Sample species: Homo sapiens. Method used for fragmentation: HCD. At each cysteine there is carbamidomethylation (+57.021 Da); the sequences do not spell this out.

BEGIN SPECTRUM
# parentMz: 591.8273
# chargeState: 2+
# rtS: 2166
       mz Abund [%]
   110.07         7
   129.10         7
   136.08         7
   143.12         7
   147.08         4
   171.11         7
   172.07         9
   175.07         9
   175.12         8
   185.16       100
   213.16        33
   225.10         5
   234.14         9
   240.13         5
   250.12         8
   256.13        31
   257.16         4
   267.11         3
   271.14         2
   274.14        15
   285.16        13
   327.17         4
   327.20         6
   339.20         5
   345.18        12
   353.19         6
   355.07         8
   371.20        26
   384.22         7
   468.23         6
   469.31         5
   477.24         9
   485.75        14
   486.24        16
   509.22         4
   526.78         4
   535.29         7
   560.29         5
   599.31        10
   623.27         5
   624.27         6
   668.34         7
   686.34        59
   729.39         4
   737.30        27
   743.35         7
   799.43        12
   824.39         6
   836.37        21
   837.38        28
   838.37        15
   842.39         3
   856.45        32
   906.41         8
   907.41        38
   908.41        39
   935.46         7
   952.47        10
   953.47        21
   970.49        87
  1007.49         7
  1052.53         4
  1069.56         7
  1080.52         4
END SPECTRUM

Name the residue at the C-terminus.
Residue: lysine (K).

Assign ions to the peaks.
y2+ (234.14), y3+ (371.20), y5+ (599.31), y6+ (686.34), y7+ (799.43), y8+ (856.45), y9+ (970.49), y9++ (485.75), y10+ (1069.56), y10++ (535.29), b2+ (213.16), b3+ (327.20), b4+ (384.22), y1-H2O+ (129.10), y3-H2O+ (353.19), y6-H2O+ (668.34), y9-H2O+ (952.47), y9-NH3+ (953.47), y9-NH3++ (477.24), y10-NH3+ (1052.53), y10-NH3++ (526.78), a2+ (185.16), internal GL-CO (143.12), internal GL (171.11), internal NG (172.07), internal HS (225.10), internal VNG (271.14), internal NGL (285.16), Imm-H (110.07)

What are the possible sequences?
{"LVNGLSLDHSK": "almost certain, 99%"}

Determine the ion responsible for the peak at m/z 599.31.
For m/z 599.31, the assignment is y5+: the last 5 residues (LDHSK), charge 1+.